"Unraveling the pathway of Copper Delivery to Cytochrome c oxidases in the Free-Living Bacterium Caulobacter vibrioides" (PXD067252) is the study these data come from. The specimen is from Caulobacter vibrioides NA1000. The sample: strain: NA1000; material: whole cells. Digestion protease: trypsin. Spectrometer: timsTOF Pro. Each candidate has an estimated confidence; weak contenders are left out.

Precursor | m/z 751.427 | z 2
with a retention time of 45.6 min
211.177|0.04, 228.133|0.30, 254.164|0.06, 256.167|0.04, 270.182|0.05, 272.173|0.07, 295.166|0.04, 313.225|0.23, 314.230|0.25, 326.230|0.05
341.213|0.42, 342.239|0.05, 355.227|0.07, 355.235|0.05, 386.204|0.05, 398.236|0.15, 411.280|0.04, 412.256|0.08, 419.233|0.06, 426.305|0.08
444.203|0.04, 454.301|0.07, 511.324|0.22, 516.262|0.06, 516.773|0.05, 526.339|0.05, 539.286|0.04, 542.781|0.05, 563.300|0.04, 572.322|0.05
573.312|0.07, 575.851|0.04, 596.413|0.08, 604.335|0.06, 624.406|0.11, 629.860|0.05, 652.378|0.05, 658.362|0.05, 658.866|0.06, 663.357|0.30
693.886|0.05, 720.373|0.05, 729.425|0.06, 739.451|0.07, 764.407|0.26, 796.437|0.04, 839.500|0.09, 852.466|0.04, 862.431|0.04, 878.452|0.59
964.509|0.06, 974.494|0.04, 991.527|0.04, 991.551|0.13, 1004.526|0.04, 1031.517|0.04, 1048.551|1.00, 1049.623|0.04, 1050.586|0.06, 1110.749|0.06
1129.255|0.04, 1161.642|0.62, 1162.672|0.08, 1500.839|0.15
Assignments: 272.173 y2 +PR | 419.233 y3 +F | 663.357 y5 +PF | 764.407 y6 +T | 878.452 y7 +N | 991.527 y8 +L | 1048.551 y9 +G | 1161.642 y10 +I | 228.133 b3 +VAG | 341.213 b4 +I | 454.301 b5 +I | 511.324 b6 +G | 624.406 b7 +L | 839.500 b9 +NT | 974.494 y8-NH3 | 1031.517 y9-NH3 | 516.262 y9-NH3 2+ | 572.322 y10-H2O 2+ | 313.225 a4 | 426.305 a5 | 596.413 a7 | 355.235 int(AGII) | 386.204 int(GLNT) | 398.236 int(IGLN)
Candidate sequences:
1. VAGIIGLNTPFFPR (confident, 99%)
Modified residues: none; Backbone bonds with an ion: 9 of 13; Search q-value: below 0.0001; From protein: Epoxide hydrolase (CCNA_01287, A0A0H3C661); Position in protein: 128-141; Organism: Caulobacter vibrioides